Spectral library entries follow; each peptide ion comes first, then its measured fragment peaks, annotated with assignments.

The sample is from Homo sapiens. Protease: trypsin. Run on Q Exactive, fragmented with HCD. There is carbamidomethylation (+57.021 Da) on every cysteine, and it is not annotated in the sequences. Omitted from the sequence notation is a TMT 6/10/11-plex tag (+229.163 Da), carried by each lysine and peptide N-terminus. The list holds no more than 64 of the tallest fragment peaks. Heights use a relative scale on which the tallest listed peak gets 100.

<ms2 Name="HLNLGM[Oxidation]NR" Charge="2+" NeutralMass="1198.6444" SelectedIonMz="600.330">
<mz>110.0712 112.0869 158.0923 159.1328 171.0762 173.1496 175.1189 176.1595 176.1658 178.1888 230.1702 230.1773 238.0825 248.1807 255.1091 272.1354 289.1621 297.6819 339.2344 344.1677 367.2295 374.2232 376.2757 382.7348 395.1670 401.2707 412.1928 480.3138 510.8192 516.2624 532.8127 533.2927 536.3085 543.2892 544.2926 546.8269 551.3068 559.8168 566.3626 568.2955 568.3314 578.8520 585.3096 591.3251 591.8385 592.8190 594.3577 639.3234 656.3485 679.4475 707.4400 764.4641 769.4327 833.4301 906.4921 907.5359 918.4821 960.5027 961.5457 963.5148 977.5294 978.5265 980.5396 981.5355</mz>
<abundance>6 4 3 2 2 2 10 4 2 27 31 2 3 12 3 3 4 6 7 2 15 3 3 5 2 2 2 8 3 2 27 3 2 2 6 3 2 6 3 3 100 6 3 2 3 4 10 2 9 3 5 6 11 3 9 2 2 3 3 3 16 16 9 11</abundance>
<label>"imm H" "imm R-NH3" "y1-NH3" "" "" "" "y1" "" "" "" "cleaved tag" "" "" "" "" "y2-NH3" "y2" "" "a1" "" "b1" "b5-NH3²⁺" "" "b5²⁺" "" "" "" "b2" "" "" "" "" "" "" "" "" "" "" "a3" "" "prec-CH4SO²⁺" "" "" "prec-H2O²⁺" "" "" "b3" "" "y6-CH4SO" "a4" "b4" "b5" "y7-CH4SO" "y7" "" "" "" "" "b7-CH4SO" "" "" "" "" ""</label>
</ms2>
Reliability: high

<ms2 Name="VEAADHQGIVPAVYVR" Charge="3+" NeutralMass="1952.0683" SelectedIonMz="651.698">
<mz>101.0710 110.0714 136.0758 158.0926 169.0974 175.1192 178.1882 186.0875 225.0986 230.1705 235.1444 257.1612 263.1395 266.1252 268.1660 299.1718 301.2443 329.2393 403.2349 403.7221 412.7280 417.7201 420.2247 426.2330 426.7255 431.2295 435.2386 437.2511 458.2825 476.7571 481.7493 490.7548 510.2603 510.7523 519.2655 529.3203 530.2983 536.3199 552.8046 553.2974 561.8104 575.8082 585.3568 589.3428 600.3572 602.3366 607.3572 617.3838 625.3417 643.4003 687.3839 698.4415 704.4104 714.3832 715.3843 803.4788 824.4490 834.4332 852.4433 916.5629 973.5845 1001.5479 1084.6163 1101.6422</mz>
<abundance>5 46 9 3 10 19 8 5 3 8 4 4 4 4 15 5 4 8 4 4 12 4 5 6 23 9 27 4 11 7 7 29 9 9 50 12 5 4 3 10 12 6 12 3 13 3 6 6 3 3 7 5 67 3 100 26 5 4 14 8 48 5 8 12</abundance>
<label>"imm Q" "imm H" "imm Y" "y1-NH3" "int PA" "y1" "" "int QG" "" "cleaved tag" "int VY-CO" "y2-NH3" "int VY" "int HQ" "int VPA" "int QGI" "a1" "b1" "" "" "" "b6-H2O²⁺" "y3-NH3" "" "b6²⁺" "int PAVY" "" "y3" "b2" "" "b7-H2O²⁺" "b7²⁺" "b8-H2O²⁺" "b8-NH3²⁺" "b8²⁺" "b3" "int PAVYV" "y4" "" "" "" "b9²⁺" "" "" "b4" "" "y5" "" "b10²⁺" "" "y6-NH3" "" "y6" "" "b5" "y7" "a6" "b6-H2O" "b6" "y8" "y9" "" "y10-NH3" "y10"</label>
</ms2>
Reliability: high